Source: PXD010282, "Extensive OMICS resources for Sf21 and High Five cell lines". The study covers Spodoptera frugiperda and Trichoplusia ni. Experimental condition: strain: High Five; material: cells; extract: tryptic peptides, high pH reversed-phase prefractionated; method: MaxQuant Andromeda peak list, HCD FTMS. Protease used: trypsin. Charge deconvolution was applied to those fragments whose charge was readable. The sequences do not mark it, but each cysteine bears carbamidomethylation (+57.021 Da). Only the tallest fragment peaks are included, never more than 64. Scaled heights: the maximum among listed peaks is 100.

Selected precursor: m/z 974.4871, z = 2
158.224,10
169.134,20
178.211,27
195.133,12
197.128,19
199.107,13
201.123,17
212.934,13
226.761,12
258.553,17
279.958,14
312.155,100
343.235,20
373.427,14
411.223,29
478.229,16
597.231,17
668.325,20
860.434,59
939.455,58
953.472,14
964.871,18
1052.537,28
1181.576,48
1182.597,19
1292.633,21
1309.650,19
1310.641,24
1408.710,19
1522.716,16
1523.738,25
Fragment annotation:
  169.134 int(PV-CO)
  197.128 int(PV)
  201.123 a2
  312.155 int(PVD)
  343.235 y3
  411.223 int(PVDV)
  668.325 int(PVDVQE)
  860.434 y15++
  939.455 y8
  1052.537 y9
  1181.576 y10
  1309.650 y11
  1408.710 y12
  1523.738 y13
Interpretation: DIPVDVQEINDTEHPVK - 99%
Modified residues: none | Explained intensity: 64% | Bonds covered: 8 of 16 | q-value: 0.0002 | Protein: Plexin domain-containing protein 2 (LOC113503654, A0A7E5WMB2) | Protein positions: 306-322 | Species: Trichoplusia ni | Measured neutral mass: 1946.960 Da | Order taken from the database: D1-I2, P3-V4, N10-H14, P15-K17